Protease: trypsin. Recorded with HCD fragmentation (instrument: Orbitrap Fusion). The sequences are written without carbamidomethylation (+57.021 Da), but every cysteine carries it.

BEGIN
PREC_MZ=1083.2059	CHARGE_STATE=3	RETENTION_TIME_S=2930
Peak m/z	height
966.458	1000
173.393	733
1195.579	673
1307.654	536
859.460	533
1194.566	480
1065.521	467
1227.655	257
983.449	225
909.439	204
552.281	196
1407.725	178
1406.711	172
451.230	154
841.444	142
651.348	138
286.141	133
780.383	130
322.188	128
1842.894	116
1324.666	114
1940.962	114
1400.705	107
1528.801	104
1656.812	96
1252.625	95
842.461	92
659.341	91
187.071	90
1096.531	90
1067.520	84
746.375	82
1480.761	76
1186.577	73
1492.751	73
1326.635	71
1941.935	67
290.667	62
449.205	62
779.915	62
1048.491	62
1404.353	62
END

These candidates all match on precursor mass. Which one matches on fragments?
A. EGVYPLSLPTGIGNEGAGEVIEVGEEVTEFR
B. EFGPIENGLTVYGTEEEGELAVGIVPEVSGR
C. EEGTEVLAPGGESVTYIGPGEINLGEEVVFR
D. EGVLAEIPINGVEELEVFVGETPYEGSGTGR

Answer: A, EGVYPLSLPTGIGNEGAGEVIEVGEEVTEFR. How many b and y ions does each candidate match? 20 for A, 0 for B, 2 for C and 2 for D.

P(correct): 0.98
Explained peaks: 966.458: y8 | 1195.579: y10 M+1 | 1307.654: y11 | 859.460: b8 | 1194.566: y10 | 1065.521: y9 | 1227.655: b12 | 909.439: y7 | 552.281: y4 | 1407.725: y12 M+1 | 1406.711: y12 | 451.230: y3 | 841.444: b8-H2O | 651.348: y5 | 286.141: b3 | 780.383: y6 | 322.188: y2 | 1940.962: b20 | 659.341: b6 | 187.071: b2 | 1067.520: y20++ | 746.375: b7 | 1186.577: y23-NH3++ | 449.205: b4 | 1048.491: y9-NH3